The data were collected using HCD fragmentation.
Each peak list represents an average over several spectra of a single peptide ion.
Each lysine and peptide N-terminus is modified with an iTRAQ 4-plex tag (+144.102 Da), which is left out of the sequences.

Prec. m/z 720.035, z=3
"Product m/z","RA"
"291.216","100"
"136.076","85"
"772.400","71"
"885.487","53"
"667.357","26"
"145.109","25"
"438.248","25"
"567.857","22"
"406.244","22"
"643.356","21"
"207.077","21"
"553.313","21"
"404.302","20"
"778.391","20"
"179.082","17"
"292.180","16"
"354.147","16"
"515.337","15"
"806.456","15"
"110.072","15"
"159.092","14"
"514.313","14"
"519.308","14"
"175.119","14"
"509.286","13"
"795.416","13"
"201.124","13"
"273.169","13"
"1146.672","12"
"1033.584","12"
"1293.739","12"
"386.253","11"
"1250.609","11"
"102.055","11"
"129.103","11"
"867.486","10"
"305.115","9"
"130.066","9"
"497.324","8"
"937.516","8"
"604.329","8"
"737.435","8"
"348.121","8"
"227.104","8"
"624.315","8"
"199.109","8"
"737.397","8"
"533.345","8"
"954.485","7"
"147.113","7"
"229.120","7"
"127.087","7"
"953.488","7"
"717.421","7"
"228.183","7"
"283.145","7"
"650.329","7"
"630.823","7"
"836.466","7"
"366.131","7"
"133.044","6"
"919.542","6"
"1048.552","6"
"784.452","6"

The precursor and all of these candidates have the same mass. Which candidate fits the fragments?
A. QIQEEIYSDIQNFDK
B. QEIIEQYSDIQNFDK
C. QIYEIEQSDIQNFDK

Option: A; peptide: QIQEEIYSDIQNFDK. b and y ions matched: 13 for A, 9 for B and 9 for C.

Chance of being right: 99%
Annotation:
102.06 imm(E)
136.08 imm(Y)
145.11 intact tag
201.12 internal-DI-CO
229.12 internal-DI
273.17 b1
291.22 y1
348.12 internal-YSD-H2O
366.13 internal-YSD
386.25 b2
406.24 y2
514.31 b3
553.31 y3
643.36 b4
650.33 y4-NH3
667.36 y4
772.40 b5
778.39 y5-NH3
795.42 y5
885.49 b6
1048.55 b7
1250.61 b9